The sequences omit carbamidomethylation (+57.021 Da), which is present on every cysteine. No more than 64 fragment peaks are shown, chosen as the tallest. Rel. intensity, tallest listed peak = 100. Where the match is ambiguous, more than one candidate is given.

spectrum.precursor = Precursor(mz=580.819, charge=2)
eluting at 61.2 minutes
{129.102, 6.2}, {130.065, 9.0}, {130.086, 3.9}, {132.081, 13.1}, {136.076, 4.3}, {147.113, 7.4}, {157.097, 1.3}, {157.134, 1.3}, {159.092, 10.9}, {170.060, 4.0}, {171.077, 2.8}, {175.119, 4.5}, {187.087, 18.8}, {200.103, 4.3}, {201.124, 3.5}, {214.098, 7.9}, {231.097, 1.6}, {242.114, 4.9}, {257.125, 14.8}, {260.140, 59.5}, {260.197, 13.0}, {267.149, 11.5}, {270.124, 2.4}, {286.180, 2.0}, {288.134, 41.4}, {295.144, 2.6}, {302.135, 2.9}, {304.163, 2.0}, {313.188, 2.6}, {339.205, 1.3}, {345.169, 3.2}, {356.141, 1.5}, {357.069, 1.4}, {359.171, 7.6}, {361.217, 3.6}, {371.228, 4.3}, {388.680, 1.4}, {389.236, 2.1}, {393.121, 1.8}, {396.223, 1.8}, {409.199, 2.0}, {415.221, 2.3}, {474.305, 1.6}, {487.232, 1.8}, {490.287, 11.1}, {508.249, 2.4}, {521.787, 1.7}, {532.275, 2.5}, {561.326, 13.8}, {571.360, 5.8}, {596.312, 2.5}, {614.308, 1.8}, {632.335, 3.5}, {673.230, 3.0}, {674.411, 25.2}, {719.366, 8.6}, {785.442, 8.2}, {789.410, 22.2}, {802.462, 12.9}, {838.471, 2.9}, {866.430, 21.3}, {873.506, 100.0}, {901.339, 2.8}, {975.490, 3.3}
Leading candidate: TWAQLATELK, confident
Modified residues: none
Calculated mass: 1159.6237 Da
Matched intensity: 62%
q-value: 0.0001
Source protein: Thioredoxin-related protein, putative (PF3D7_1352500, Q8IDH5)
Species: Plasmodium falciparum
Neutral mass: 1159.623 Da
Assigned peaks: 129.102 [y(1)-H2O]; 130.086 [y(1)-NH3]; 147.113 [y(1)]; 159.092 [Imm-W]; 200.103 [int. AQ]; 231.097 [int. TE]; 260.140 [a(2)]; 260.197 [y(2)]; 270.124 [b(2)-H2O]; 288.134 [b(2)]; 302.135 [int. ATE]; 313.188 [int. AQL]; 359.171 [b(3)]; 371.228 [y(3)-H2O]; 389.236 [y(3)]; 415.221 [int. LATE]; 487.232 [b(4)]; 490.287 [y(4)]; 521.787 [y(9)-NH3++]; 561.326 [y(5)]; 674.411 [y(6)]; 785.442 [y(7)-NH3]; 802.462 [y(7)]; 873.506 [y(8)]

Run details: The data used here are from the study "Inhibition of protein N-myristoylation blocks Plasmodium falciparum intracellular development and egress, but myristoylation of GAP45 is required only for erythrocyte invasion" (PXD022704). The sample analysed here came from Plasmodium falciparum 3D7. Sample conditions: strain: 3D7; material: schizont-stage parasites (saponin-lysed infected erythrocytes); treatment: vehicle (DMSO); time: 11 hours labelling, 34 to 45 hours post-invasion; medium: RPMI 1640 with Albumax II; extract: YnMyr-labelled proteins, neutravidin enriched. The protease here was trypsin. Instrument: Q Exactive.